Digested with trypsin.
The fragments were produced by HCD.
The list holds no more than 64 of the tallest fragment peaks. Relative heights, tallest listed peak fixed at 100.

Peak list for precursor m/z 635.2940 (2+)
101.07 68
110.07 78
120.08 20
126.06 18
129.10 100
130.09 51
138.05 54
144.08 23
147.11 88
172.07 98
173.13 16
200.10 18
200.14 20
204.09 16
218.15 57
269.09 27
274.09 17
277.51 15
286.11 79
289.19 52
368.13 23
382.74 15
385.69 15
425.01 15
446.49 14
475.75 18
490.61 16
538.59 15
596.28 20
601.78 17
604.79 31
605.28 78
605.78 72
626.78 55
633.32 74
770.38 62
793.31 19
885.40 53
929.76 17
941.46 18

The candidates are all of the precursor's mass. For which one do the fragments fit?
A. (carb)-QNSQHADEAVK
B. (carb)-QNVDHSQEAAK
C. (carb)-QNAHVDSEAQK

B, peptide (carb)-QNVDHSQEAAK. Matched b and y ion counts: 3 for A, 9 for B and 3 for C.

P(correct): 99%
Peak assignments: 147.11 = y1 | 218.15 = y2 | 289.19 = y3 | 633.32 = y6 | 770.38 = y7 | 385.69 = y7(2+) | 885.40 = y8 | 172.07 = b1 | 286.11 = b2 | 129.10 = y1-H2O | 130.09 = y1-NH3 | 200.14 = y2-H2O | 269.09 = b2-NH3 | 144.08 = a1 | 626.78 = precursor-NH3(2+) | 101.07 = immonium Q | 110.07 = immonium H